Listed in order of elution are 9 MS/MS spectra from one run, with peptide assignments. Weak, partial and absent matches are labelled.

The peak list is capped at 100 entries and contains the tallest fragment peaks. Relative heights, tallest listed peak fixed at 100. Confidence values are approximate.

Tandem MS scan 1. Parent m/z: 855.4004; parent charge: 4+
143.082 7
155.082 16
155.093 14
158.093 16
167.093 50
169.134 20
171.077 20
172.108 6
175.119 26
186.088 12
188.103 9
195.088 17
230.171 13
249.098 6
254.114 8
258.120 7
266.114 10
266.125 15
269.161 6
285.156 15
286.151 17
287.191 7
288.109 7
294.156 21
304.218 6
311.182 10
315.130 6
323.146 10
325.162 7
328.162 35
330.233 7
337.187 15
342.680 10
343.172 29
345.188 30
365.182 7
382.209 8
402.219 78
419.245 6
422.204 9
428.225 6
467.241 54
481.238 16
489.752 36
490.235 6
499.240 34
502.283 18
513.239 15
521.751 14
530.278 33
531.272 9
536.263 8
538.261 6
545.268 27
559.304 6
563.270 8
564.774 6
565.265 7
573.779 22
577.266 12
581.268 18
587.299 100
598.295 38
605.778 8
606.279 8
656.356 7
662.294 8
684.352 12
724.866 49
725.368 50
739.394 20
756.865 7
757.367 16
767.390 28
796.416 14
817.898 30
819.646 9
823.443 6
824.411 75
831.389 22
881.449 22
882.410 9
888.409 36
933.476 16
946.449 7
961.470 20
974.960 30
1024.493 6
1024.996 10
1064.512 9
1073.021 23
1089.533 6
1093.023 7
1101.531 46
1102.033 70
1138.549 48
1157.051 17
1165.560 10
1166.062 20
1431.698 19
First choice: (tmt)-GDQGPM(ox)GHQGPVGQEGEPGRP(ox)GSP(ox)GLP(ox)GM(ox)P(ox)GR (40%)
Annotated peaks: 587.299 b4; 402.219 b2; 824.411 b7-CH4SO; 725.368 y15-CH4SO^2+ isotope; 724.866 y15-CH4SO^2+; 1138.549 y12-CH4SO; 598.295 y6-CH4SO; 888.409 b7; 328.162 y3-NH3; 530.278 b3; 345.188 y3; 767.390 b6-CH4SO; 175.119 y1; 831.389 b6; 881.449 y9-CH4SO; 961.470 b8-CH4SO; 502.283 a3; 158.093 y1-NH3; 285.156 int VGQ; 513.239 b8^2+; 230.171 tag ion; 684.352 b5; 577.266 b9^2+; 323.146 int GHQ; 311.182 int PGR; 606.279 b10^2+ isotope; 662.294 y6; 605.778 b10^2+; 382.209 int QGPV; 756.865 y15^2+; 287.191 b1; 656.356 a5; 559.304 a4; 1089.533 b9-CH4SO; 428.225 y4-CH4SO; 315.130 int GQE

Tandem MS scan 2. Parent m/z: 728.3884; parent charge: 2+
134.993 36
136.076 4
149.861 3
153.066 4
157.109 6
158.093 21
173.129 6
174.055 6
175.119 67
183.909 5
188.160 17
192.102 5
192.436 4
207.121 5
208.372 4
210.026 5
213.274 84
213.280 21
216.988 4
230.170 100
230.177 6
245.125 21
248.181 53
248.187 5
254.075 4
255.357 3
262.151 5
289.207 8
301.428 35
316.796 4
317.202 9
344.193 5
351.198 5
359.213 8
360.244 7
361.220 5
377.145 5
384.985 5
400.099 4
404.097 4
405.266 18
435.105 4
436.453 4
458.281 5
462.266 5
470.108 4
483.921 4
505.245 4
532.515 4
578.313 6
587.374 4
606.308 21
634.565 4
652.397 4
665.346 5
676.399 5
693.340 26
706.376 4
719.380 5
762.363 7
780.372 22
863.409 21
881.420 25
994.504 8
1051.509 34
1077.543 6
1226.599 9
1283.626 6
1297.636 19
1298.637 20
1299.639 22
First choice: (tmt)-SAW(diox)SSTLTVSR (90%)
Molecular formula: C59[13C]4H103N16[15N]O22; Monoisotopic mass: 1454.7568 Da; Explained intensity: 48%; Bond coverage: 9 of 10; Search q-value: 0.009; Source protein: Disks large-associated protein 1 (Dlgap1, Q9D415); Taxon: Mus musculus
Annotated peaks: 230.170 tag ion; 175.119 y1; 1051.509 y9-NH3; 693.340 b4; 881.420 b6; 780.372 b5; 863.409 b6-H2O; 158.093 y1-NH3; 606.308 b3; 245.125 y2-NH3; 317.202 b1; 289.207 a1; 994.504 b7; 360.244 a2; 762.363 b5-H2O; 1077.543 b8-H2O; 578.313 a3; 157.109 y1-H2O; 361.220 y3; 377.145 int AW(diox)S; 719.380 p-H2O^2+; 344.193 y3-NH3; 462.266 y4; 676.399 y6; 262.151 y2; 665.346 a4

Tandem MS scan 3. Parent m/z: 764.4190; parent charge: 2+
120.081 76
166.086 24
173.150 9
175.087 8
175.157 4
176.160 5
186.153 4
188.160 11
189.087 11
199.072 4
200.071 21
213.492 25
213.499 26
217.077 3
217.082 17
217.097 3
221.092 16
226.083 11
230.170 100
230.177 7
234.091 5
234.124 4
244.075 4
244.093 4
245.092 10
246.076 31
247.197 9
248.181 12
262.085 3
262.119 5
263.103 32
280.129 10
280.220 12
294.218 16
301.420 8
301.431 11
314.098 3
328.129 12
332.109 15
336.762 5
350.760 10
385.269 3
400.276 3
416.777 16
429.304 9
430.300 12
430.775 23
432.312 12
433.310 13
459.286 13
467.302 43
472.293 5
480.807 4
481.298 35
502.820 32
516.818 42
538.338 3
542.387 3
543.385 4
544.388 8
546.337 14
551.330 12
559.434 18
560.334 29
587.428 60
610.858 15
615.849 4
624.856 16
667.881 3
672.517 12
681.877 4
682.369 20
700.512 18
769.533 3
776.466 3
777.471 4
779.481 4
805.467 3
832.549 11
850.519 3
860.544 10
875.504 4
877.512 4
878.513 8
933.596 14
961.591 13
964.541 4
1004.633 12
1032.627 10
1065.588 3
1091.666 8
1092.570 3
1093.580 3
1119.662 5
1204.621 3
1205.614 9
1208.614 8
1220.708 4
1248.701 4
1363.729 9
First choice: (tmt)-K(tmt)IC(cam)TASENF (99%)
Molecular formula: C61[13C]8H112N14[15N]2O20S; Monoisotopic mass: 1526.8169 Da; Explained intensity: 46%; Bond coverage: 8 of 8; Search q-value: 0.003; Source protein: Neuronal membrane glycoprotein M6-a (Gpm6a, P35802); Taxon: Mus musculus; Peptide ends: one end was not made by the enzyme
Annotated peaks: 230.170 tag ion; 120.081 imm. F; 587.428 b1; 516.818 b5^2+; 481.298 b4^2+; 263.103 y2-NH3; 560.334 b6^2+; 166.086 y1; 700.512 b2; 559.434 a1; 624.856 b7^2+; 933.596 a4; 961.591 b4; 672.517 a2; 1004.633 a5; 551.330 b6-H2O^2+; 832.549 a3; 1032.627 b5; 280.129 y2; 860.544 b3; 1091.666 a6; 472.293 b4-H2O^2+; 1119.662 b6; 262.119 y2-H2O; 615.849 b7-H2O^2+; 1220.708 a7; 1248.701 b7; 681.877 b8^2+

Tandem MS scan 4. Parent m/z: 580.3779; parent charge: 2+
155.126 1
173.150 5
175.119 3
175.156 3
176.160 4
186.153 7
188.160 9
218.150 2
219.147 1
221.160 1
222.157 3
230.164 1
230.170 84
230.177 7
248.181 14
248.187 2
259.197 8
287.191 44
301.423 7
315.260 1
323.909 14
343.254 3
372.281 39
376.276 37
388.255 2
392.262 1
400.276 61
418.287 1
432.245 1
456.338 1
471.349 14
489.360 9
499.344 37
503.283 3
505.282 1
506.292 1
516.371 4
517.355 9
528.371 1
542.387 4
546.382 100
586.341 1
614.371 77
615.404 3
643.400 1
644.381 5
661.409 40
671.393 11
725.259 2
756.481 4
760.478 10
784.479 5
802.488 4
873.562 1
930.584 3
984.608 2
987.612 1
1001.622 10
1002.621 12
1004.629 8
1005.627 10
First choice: (tmt)-LGVDIGK(tmt) (45%)
Annotated peaks: 546.382 y3; 230.170 tag ion; 614.371 b4; 400.276 b2; 661.409 y4; 372.281 a2; 499.344 b3; 376.276 y1; 471.349 a3; 760.478 y5; 644.381 y4-NH3; 784.479 b6; 756.481 a6; 343.254 b1; 528.371 y3-H2O; 315.260 a1; 643.400 y4-H2O

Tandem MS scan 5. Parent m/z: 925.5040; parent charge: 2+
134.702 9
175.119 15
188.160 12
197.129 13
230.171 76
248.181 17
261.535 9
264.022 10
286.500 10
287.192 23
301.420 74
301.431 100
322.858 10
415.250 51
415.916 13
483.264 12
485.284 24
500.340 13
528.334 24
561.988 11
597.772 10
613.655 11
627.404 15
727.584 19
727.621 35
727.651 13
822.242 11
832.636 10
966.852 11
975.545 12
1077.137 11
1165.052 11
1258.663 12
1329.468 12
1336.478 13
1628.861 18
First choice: (tmt)-GQLVYGQLM(ox)EPVNR at M+1 (99%)
Molecular formula: C78[13C]4H134N21[15N]O24S; Monoisotopic mass: 1847.9767 Da; Explained intensity: 34%; Bond coverage: 7 of 13; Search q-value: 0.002; Source protein: Protein FAM171B (Fam171b, Q14CH0); Taxon: Mus musculus
Annotated peaks: 230.171 tag ion; 415.250 b2; 528.334 b3; 485.284 y4; 287.192 b1; 175.119 y1; 627.404 b4; 500.340 a3; 975.545 b7

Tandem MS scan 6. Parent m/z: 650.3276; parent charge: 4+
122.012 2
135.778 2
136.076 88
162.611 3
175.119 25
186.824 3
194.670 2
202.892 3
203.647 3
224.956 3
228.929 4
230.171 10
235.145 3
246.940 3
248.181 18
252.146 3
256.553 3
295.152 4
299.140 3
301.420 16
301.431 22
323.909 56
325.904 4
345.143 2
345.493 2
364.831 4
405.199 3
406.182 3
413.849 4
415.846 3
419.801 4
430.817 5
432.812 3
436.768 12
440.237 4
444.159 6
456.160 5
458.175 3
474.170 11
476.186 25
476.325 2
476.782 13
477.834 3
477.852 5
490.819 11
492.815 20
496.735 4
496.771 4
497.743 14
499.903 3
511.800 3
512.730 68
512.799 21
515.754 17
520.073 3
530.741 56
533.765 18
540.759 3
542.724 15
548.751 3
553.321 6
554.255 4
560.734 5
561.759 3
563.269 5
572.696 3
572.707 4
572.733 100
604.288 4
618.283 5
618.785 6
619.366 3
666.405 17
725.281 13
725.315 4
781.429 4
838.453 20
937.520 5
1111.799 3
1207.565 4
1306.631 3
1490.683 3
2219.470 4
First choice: (tmt)-RWC(cam)NTC(cam)QVYYVGDLIQHR at M+1 (98%)
Molecular formula: C111[13C]4H174N33[15N]O31S2; Monoisotopic mass: 2596.2630 Da; Explained intensity: 22%; Bond coverage: 9 of 17; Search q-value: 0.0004; Source protein: CDKN1A interacting zinc finger protein 1 (Ciz1, Q8VEH2); Taxon: Mus musculus
Annotated peaks: 136.076 imm. Y; 175.119 y1; 838.453 y7; 666.405 y5; 230.171 tag ion; 553.321 y4; 618.785 b7^2+ isotope; 937.520 y8; 618.283 b7^2+; 781.429 y6; 440.237 y3; 554.255 b6^2+; 295.152 y2-NH3

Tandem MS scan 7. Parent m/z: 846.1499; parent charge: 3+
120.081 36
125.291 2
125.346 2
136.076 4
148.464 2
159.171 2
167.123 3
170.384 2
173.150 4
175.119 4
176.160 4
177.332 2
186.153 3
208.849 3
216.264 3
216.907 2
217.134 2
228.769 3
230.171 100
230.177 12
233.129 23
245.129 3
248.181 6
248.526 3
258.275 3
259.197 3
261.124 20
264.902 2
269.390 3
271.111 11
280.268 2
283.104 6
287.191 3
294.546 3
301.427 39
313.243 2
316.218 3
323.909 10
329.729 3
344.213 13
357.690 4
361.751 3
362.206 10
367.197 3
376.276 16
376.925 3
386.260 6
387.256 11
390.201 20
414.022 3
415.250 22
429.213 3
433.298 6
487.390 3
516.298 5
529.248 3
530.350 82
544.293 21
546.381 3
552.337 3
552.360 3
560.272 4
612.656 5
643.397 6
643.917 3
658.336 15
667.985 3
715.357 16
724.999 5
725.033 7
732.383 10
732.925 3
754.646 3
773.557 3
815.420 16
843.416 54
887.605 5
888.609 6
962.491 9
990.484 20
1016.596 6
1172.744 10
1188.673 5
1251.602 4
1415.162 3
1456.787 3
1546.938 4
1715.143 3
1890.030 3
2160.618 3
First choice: (tmt)-GGAENGQFPYLGEVK(tmt)PGK(tmt) at M+1 (99%)
Molecular formula: C107[13C]12H186N25[15N]3O32; Monoisotopic mass: 2534.4102 Da; Explained intensity: 65%; Bond coverage: 13 of 17; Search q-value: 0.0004; Source protein: Membrane-associated guanylate kinase, WW and PDZ domain-containing protein 2 (Magi2, Q9WVQ1); Taxon: Mus musculus
Annotated peaks: 230.171 tag ion; 530.350 y3; 843.416 b7; 120.081 imm. F; 233.129 int PY-CO; 415.250 b3; 544.293 b4; 990.484 b8; 261.124 int PY; 715.357 b6; 376.276 y1; 815.420 a7; 658.336 b5; 344.213 b2; 387.256 a3; 1172.744 y7; 962.491 a8; 643.397 int GEVK(tmt); 433.298 y2; 888.609 y4 isotope; 887.605 y4; 516.298 a4; 560.272 int PYLGE; 136.076 imm. Y; 259.197 a1; 245.129 int FP; 287.191 b1; 316.218 a2; 217.134 int FP-CO

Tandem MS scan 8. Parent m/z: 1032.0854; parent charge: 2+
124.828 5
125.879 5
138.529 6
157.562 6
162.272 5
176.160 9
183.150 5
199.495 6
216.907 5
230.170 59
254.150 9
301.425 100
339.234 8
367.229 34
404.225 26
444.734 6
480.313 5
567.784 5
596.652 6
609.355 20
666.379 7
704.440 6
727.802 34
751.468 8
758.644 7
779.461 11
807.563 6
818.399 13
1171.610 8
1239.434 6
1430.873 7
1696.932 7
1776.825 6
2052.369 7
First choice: (tmt)-HLEGLLPVGVPTTDTQR at M+1 (90%)
Molecular formula: C88[13C]4H153N24[15N]O28; Monoisotopic mass: 2061.1421 Da; Explained intensity: 43%; Bond coverage: 7 of 16; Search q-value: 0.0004; Source protein: Sodium-coupled neutral amino acid transporter 3 (Slc38a3, Q9DCP2); Taxon: Mus musculus
Annotated peaks: 230.170 tag ion; 367.229 b1; 404.225 y3; 609.355 b3; 818.399 y7; 779.461 b5; 254.150 int PVG; 751.468 a5; 339.234 a1; 666.379 b4; 480.313 b2

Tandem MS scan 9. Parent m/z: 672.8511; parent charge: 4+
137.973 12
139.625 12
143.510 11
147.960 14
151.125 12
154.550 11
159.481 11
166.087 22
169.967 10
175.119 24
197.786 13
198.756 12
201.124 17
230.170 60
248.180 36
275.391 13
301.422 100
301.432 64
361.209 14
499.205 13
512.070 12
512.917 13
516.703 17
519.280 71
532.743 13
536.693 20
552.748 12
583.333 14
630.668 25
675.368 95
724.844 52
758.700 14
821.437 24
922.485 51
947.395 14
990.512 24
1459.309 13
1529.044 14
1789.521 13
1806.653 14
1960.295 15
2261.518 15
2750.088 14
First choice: (tmt)-MASVGLSDIVM(ox)DTTVTHTTIHGR at M+1 (90%)
Molecular formula: C110[13C]4H192N31[15N]O38S2; Monoisotopic mass: 2686.3621 Da; Explained intensity: 36%; Bond coverage: 8 of 22; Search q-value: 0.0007; Source protein: Basement membrane-specific heparan sulfate proteoglycan core protein (Hspg2, Q05793); Taxon: Mus musculus
Annotated peaks: 675.368 b5; 519.280 b3; 230.170 tag ion; 922.485 y8; 175.119 y1; 990.512 b8; 821.437 y7; 361.209 b1; 583.333 y5

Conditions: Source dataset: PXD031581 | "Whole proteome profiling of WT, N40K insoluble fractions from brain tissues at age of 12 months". organism=Mus musculus. Recorded for this sample: run type: fraction series; material: hippocampus; time: 12 months of age; extract: RIPA-insoluble fraction (8 M urea, 2% SDS); tmt mix: wild type and N40K transgenic; fraction: 15. The protease here was trypsin. Recorded with HCD fragmentation (instrument: Q Exactive HF).